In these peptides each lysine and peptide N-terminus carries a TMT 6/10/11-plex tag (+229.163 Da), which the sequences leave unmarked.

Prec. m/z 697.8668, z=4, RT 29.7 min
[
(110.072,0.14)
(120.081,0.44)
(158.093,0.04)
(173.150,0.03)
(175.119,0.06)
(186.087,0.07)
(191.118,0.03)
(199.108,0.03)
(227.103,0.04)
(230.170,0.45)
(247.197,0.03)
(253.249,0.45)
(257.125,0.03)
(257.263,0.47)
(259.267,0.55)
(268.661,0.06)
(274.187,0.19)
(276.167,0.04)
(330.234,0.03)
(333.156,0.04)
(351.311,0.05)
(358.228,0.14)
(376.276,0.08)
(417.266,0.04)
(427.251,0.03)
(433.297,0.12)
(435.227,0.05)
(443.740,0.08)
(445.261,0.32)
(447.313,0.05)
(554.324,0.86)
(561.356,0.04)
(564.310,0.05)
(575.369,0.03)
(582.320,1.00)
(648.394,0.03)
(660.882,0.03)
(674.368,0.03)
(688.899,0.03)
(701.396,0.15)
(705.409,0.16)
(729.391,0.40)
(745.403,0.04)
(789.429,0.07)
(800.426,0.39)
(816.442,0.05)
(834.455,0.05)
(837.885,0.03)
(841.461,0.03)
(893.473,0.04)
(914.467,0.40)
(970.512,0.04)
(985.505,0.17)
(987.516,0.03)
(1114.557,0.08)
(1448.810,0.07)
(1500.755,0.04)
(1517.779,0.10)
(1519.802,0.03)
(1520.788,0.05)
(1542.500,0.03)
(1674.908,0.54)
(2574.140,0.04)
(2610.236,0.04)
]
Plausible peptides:
* QSHFANAEPEQKEQ[Deamidated]GSQGK	0.98
Mass error: -0.5 ppm | Intensity explained: 71% | Bond coverage: 17 of 18 | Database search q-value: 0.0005 | Protein: Convicilin (cvc, Q9M3X6) | Protein positions: 583-601 | Observed mass: 2787.438 Da
Peak annotations: 110.072: imm. H | 120.081: imm. F | 158.093: internal-AN-CO | 186.087: internal-AN | 199.108: internal-EP-CO | 227.103: internal-EP | 230.170: cleaved tag | 257.125: internal-ANA | 330.234: a1 | 333.156: internal-FAN | 358.228: b1 | 376.276: y1 | 417.266: a2 | 427.251: b2-H2O | 433.297: y2 | 445.261: b2 | 554.324: a3 | 561.356: y3 | 564.310: b3-H2O | 582.320: b3 | 648.394: y4 | 660.882: y8^2 | 701.396: a4 | 705.409: y5 | 729.391: b4 | 789.429: y10^2 | 800.426: b5 | 816.442: y6-H2O | 834.455: y6 | 841.461: internal-PEQKE | 893.473: y12-H2O^2 | 914.467: b6 | 985.505: b7 | 1114.557: b8 | 1448.810: y9 | 1674.908: y11

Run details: This sample is of Lathyrus oleraceus subsp. oleraceus origin. Cleavage enzyme: trypsin. MS/MS acquired on Q Exactive.